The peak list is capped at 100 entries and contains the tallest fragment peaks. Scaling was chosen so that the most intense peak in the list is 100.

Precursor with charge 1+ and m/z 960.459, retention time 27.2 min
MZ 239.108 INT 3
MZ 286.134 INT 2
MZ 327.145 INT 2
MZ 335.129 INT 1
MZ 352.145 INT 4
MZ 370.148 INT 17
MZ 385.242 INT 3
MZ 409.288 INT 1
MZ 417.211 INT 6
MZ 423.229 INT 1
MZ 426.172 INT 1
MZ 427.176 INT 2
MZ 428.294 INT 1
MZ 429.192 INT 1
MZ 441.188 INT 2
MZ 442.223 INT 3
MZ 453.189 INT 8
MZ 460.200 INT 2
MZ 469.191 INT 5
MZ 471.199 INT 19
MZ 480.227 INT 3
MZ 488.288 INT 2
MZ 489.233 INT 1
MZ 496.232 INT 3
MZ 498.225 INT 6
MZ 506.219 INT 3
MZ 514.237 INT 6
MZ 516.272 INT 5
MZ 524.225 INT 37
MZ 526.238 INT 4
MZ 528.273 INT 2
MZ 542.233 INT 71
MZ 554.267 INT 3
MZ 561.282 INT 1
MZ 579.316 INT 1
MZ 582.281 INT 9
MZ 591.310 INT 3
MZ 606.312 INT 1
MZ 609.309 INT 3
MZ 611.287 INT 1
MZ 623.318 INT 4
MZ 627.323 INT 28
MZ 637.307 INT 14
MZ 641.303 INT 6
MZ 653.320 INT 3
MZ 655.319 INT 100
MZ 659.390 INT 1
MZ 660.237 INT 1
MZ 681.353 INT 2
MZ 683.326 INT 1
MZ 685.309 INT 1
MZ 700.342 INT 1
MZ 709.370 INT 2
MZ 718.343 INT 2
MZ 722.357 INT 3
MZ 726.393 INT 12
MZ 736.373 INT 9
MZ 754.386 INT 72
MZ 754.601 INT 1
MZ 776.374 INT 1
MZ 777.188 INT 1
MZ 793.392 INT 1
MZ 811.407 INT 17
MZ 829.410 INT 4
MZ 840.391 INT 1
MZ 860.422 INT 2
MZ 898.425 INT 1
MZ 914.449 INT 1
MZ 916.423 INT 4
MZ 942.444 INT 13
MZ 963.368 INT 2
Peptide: THMTAIVGM
Confidence: 0.99
PTMs: none | Formula: C40H69N11O12S2 | Calculated mass: 959.4569 Da | Backbone bonds with an ion: 7 of 8 | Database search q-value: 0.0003 | Order taken from the database: T1-H2
Peak annotations: b6 at 655.319, b7 at 754.386, b5 at 542.233, b5-H2O at 524.225, a6 at 627.323, b4 at 471.199, b8 at 811.407, b3 at 370.148, b6-H2O at 637.307, precursor-H2O at 942.444, a7 at 726.393, b7-H2O at 736.373, b4-H2O at 453.189, a5 at 514.237, MTAI internal at 417.211, y7 at 722.357, b2 at 239.108, y6 at 591.310, TAIV internal at 385.242, HMTA internal at 441.188, b8-H2O at 793.392

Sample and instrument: Species sampled: Homo sapiens. The sample: material: pleural effusion cells; clinical group: epithelioid malignant pleural mesothelioma; extract: HLA class I peptides (W6/32 immunoprecipitation). Sample preparation did not include digestion with a protease. The mass spectrometer used for acquisition was Bruker Daltonics timsTOF series.